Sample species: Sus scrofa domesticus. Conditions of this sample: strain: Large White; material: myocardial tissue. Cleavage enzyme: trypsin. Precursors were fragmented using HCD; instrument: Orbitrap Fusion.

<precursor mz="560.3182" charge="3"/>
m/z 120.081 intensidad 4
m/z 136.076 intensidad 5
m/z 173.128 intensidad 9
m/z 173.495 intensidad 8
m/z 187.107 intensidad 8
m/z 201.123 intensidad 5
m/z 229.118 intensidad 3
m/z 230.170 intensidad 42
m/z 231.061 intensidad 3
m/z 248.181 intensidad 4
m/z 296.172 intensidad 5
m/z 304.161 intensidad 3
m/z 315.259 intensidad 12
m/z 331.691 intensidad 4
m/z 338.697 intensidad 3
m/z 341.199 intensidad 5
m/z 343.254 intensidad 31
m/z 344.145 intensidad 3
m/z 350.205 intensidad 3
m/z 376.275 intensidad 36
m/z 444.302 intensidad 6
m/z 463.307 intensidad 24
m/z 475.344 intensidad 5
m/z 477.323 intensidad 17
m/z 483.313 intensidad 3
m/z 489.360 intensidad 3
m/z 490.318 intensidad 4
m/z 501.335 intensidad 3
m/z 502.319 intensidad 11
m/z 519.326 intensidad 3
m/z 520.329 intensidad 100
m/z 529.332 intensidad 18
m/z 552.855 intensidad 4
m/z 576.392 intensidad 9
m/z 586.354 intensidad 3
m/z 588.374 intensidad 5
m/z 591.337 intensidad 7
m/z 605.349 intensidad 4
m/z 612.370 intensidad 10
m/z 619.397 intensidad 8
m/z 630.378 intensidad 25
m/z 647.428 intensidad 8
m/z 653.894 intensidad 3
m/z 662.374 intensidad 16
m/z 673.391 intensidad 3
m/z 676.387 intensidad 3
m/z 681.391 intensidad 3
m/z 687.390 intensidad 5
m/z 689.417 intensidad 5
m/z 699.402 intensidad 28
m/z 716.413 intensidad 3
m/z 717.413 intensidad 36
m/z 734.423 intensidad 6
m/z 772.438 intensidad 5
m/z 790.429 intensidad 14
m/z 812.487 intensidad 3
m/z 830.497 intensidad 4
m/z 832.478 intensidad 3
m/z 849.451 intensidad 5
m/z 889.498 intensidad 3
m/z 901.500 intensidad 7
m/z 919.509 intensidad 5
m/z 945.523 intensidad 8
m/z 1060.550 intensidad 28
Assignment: [+229.1629]-IWTSIDDVGSK[+229.1629] [secure, 99%]
Mods: a TMT 6/10/11-plex tag on the N-terminus and a TMT 6/10/11-plex tag on K11; Explained intensity: 69%; Source protein: Basigin (BSG, A0A0B8RT65); Protein's organism: Sus scrofa; Observed mass: 1677.933 Da
Annotation:
internal SI-CO	173.128
internal SI	201.123
internal ID	229.118
intact tag	230.170
internal DD	231.061
a1	315.259
b1	343.254
internal IDD	344.145
y1	376.275
y2	463.307
a2	501.335
y3-H2O	502.319
y3	520.329
b2	529.332
b3-H2O	612.370
y4	619.397
b3	630.378
a4	689.417
b4-H2O	699.402
y5-H2O	716.413
b4	717.413
y5	734.423
b5-H2O	812.487
b5	830.497
y6	849.451
b6	945.523
b7	1060.550